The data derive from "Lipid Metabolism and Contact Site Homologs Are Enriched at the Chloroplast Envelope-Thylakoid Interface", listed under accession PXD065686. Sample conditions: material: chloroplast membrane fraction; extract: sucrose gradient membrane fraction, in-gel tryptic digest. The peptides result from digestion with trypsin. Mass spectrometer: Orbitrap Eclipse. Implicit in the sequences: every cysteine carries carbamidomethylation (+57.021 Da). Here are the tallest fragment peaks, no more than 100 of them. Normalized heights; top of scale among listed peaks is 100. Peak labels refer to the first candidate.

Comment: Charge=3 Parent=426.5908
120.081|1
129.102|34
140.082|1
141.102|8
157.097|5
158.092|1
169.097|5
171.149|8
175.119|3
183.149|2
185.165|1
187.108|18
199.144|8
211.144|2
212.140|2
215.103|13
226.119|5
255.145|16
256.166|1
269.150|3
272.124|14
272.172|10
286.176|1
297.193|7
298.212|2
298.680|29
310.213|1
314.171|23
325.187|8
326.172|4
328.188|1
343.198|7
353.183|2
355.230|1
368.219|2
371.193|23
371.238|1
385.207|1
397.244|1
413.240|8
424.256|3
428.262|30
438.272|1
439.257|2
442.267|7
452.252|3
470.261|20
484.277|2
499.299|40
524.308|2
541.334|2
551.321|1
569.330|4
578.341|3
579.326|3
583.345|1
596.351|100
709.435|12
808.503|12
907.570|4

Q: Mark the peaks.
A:
| m/z | ion |
|---|---|
| 175.119 | y1 |
| 272.172 | y2 |
| 371.238 | y3 |
| 428.262 | y4 |
| 499.299 | y5 |
| 596.351 | y6 |
| 298.680 | y6 2+ |
| 709.435 | y7 |
| 808.503 | y8 |
| 907.570 | y9 |
| 157.097 | b2 |
| 272.124 | b3 |
| 371.193 | b4 |
| 470.261 | b5 |
| 569.330 | b6 |
| 158.092 | y1-NH3 |
| 255.145 | y2-NH3 |
| 579.326 | y6-NH3 |
| 353.183 | b4-H2O |
| 452.252 | b5-H2O |
| 551.321 | b6-H2O |
| 129.102 | a2 |
| 343.198 | a4 |
| 442.267 | a5 |
| 541.334 | a6 |
| 141.102 | internal PA-CO |
| 169.097 | internal PA |
| 171.149 | internal VV-CO |
| 183.149 | internal IP-CO |
| 187.108 | internal VD-CO |
| 199.144 | internal VV |
| 211.144 | internal IP |
| 215.103 | internal VD |
| 226.119 | internal PAG |
| 298.212 | internal VVV |
| 310.213 | internal VIP |
| 314.171 | internal VDV |
| 325.187 | internal PAGV |
| 413.240 | internal VDVV |

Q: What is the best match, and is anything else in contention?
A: {"GVDVVVIPAGVPR": 0.99}